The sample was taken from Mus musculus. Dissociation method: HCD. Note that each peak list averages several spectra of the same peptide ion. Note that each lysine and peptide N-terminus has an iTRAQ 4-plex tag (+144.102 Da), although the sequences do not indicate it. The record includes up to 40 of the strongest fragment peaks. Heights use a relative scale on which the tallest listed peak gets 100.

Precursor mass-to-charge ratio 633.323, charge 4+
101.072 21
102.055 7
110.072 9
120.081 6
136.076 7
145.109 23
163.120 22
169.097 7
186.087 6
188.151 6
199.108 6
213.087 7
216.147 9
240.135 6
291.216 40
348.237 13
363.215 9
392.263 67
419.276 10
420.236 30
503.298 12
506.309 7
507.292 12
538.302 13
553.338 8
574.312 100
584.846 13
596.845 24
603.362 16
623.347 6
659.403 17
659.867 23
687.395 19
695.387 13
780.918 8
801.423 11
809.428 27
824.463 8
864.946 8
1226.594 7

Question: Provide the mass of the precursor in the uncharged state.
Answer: That works out to 2529.263 Da: (m/z − 1.00728) × 4.

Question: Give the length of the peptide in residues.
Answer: It has 22 residues.

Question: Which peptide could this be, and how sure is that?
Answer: AFGPGLQGGNAGS(+79.97)PARFTIDTK
Confidence in the match: 98%

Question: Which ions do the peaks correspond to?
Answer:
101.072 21 imm. Q
102.055 7 ?
110.072 9 ?
120.081 6 imm. F
136.076 7 ?
145.109 23 cleaved tag
163.120 22 ?
169.097 7 int PA
186.087 6 int QG
188.151 6 a(1)
199.108 6 ?
213.087 7 ?
216.147 9 b(1)
240.135 6 ?
291.216 40 y(1)
348.237 13 ?
363.215 9 b(2)
392.263 67 y(2)
419.276 10 ?
420.236 30 b(3)
503.298 12 ?
506.309 7 ?
507.292 12 y(3)
538.302 13 ?
553.338 8 ?
574.312 100 b(5)
584.846 13 ?
596.845 24 y(9)^2
603.362 16 ?
623.347 6 ?
659.403 17 a(6)
659.867 23 y(11)-H3PO4^2
687.395 19 b(6)
695.387 13 y(12)-H3PO4^2
780.918 8 y(14)-H3PO4^2
801.423 11 ?
809.428 27 y(15)-H3PO4^2
824.463 8 ?
864.946 8 ?
1226.594 7 ?

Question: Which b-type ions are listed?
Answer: b1, b2, b3, b5 and b6.

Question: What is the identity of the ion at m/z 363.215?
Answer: The signal at m/z 363.215 is annotated b(2): the first 2 residues (AF), charge 1+.

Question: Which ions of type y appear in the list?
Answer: y1, y2, y3 and y9.